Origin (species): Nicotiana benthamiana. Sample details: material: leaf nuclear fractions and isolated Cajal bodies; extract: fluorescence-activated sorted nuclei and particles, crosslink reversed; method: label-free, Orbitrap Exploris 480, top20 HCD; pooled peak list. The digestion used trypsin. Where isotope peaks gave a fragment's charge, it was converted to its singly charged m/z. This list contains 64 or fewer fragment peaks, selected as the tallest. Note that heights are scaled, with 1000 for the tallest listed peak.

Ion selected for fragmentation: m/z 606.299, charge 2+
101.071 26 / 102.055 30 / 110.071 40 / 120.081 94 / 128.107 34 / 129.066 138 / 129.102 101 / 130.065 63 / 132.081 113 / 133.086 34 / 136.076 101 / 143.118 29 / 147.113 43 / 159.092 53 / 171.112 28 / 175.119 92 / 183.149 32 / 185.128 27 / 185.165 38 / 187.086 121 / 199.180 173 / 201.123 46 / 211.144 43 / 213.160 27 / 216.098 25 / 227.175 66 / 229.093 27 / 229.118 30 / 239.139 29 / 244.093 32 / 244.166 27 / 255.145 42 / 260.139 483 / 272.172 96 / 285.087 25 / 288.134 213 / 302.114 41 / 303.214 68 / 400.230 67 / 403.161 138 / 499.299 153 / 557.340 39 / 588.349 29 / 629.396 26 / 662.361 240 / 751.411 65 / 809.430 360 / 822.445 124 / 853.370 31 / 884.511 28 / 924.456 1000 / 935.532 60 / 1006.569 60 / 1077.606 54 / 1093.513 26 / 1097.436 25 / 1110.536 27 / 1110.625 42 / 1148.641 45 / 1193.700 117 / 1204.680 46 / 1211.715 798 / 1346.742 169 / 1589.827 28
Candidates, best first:
#1 TWDFYVQPR - strong
Calculated mass: 1210.5771 Da
Share of listed intensity explained: 50%
Backbone bonds with an ion: 8 of 8
Neutral mass: 1210.583 Da
Matched peaks: 924.456 [y(7)], 260.139 [a(2)], 809.430 [y(6)], 662.361 [y(5)], 288.134 [b(2)], 499.299 [y(4)], 403.161 [b(3)], 136.076 [imm. Y], 272.172 [y(2)], 120.081 [imm. F], 175.119 [y(1)], 400.230 [y(3)], 159.092 [imm. W], 255.145 [y(2)-17], 302.114 [internal-WD], 1110.536 [y(8)], 1093.513 [y(8)-17], 101.071 [imm. Q]